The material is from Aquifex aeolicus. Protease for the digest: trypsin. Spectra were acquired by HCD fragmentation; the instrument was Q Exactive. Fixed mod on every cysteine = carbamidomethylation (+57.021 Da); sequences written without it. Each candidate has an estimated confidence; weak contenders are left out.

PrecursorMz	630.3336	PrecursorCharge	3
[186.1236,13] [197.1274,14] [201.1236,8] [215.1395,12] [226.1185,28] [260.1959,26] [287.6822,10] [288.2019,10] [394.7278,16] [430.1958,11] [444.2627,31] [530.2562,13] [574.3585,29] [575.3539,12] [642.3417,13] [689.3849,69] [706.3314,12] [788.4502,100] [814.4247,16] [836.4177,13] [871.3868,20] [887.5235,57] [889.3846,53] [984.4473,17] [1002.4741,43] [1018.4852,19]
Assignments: 260.1959 y2; 574.3585 y5; 287.6822 y5^2; 689.3849 y6; 788.4502 y7; 394.7278 y7^2; 887.5235 y8; 444.2627 y8^2; 889.3846 b9; 1002.4741 b10; 814.4247 y15-18^2; 226.1185 b3-18; 871.3868 b9-18; 984.4473 b10-18; 186.1236 GK internal; 201.1236 SI internal; 430.1958 AKDD internal
Likeliest peptide: GSVEAKDDSIVVDGKEIK
P(correct): 90%
Modifications: none | Elemental formula: C80H137N21O31 | Intensity explained: 82% | Bond coverage: 6 of 17 | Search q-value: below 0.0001 | From protein: Glyceraldehyde-3-phosphate dehydrogenase (gap, O67161) | Precursor neutral mass: 1887.979 Da | Order not fixed by the main ion series: G1-S9, G14-E16, I17-K18